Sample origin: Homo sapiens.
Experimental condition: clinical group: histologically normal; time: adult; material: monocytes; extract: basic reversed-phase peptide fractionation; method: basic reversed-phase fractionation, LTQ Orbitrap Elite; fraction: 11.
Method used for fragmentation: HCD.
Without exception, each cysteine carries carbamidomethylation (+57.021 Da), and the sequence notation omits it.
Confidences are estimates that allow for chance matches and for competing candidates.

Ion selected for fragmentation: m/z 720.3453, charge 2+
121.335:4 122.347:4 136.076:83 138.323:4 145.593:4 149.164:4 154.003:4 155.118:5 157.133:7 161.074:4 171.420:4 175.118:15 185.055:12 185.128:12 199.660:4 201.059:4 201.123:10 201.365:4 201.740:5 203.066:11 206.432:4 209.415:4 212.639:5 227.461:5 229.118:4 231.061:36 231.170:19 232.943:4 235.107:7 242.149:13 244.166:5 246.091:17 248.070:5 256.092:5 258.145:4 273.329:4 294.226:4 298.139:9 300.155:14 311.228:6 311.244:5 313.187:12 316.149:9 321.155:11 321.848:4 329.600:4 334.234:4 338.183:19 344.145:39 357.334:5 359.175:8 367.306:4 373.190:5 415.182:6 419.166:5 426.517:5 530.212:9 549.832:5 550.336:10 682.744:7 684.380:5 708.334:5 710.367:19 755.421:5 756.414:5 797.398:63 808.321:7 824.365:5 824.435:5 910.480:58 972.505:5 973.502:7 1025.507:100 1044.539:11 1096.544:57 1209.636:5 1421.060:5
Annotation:
- 175.118: y1
- 338.183: y2
- 550.336: y4
- 710.367: y5
- 797.398: y6
- 910.480: y7
- 1025.507: y8
- 1096.544: y9
- 1209.636: y10
- 231.061: b2
- 344.145: b3
- 415.182: b4
- 530.212: b5
- 321.155: y2-NH3
- 203.066: a2
- 316.149: a3
- 157.133: int(LA-CO)
- 185.128: int(LA)
- 201.123: int(LS)
- 229.118: int(DL)
- 248.070: int(SC)
- 300.155: int(DLA)
- 373.190: int(CLV)
- 136.076: Imm-Y
Best candidate: DDLADLSCLVYR (secure, 99%)
PTMs: only the fixed ones
Theoretical neutral mass: 1438.6762 Da
Backbone bonds with an ion: 9 of 11
Source protein: Enhancer of rudimentary homolog (ERH, P84090)
Protein positions: 62-73
Residues the ladder does not order: L9-V10